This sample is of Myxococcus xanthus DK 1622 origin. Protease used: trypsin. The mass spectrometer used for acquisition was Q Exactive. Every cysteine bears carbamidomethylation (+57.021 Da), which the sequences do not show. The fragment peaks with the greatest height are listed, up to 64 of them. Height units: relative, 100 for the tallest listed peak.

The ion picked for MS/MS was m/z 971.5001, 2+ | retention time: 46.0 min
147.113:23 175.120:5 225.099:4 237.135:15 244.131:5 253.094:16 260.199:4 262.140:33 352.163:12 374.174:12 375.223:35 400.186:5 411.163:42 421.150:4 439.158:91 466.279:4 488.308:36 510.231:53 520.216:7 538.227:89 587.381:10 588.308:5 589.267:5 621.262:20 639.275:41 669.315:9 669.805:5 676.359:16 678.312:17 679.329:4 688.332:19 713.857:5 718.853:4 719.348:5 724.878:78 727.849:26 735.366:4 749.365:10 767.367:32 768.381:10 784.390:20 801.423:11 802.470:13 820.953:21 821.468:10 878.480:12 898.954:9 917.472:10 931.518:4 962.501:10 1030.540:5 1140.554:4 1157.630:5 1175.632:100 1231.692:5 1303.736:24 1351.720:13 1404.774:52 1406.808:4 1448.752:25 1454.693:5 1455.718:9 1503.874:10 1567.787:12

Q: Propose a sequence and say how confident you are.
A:
  ADDHVTKPFESQVLLDK, probability 0.99

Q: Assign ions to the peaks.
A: y1+ at 147.113 | int DH-CO at 225.099 | int HV at 237.135 | y2-H2O+ at 244.131 | int DH at 253.094 | y2+ at 262.140 | int DHV at 352.163 | int PFE at 374.174 | y3+ at 375.223 | a4+ at 411.163 | b4-H2O+ at 421.150 | b4+ at 439.158 | int HVTK at 466.279 | y4+ at 488.308 | a5+ at 510.231 | b5-H2O+ at 520.216 | b5+ at 538.227 | y5+ at 587.381 | b6-H2O+ at 621.262 | b6+ at 639.275 | b12-H2O++ at 669.315 | b12-NH3++ at 669.805 | b12++ at 678.312 | int PFESQV at 688.332 | b13-H2O++ at 718.853 | b13-H2O++ isotope at 719.348 | b13++ at 727.849 | b7-H2O+ at 749.365 | b7+ at 767.367 | b14++ at 784.390 | y7+ at 802.470 | y14++ at 820.953 | y15++ at 878.480 | y8+ at 931.518 | parent-H2O++ at 962.501 | y10-H2O+ at 1157.630 | y10+ at 1175.632 | y11+ at 1303.736 | y12+ at 1404.774 | b13+ at 1454.693 | b14+ at 1567.787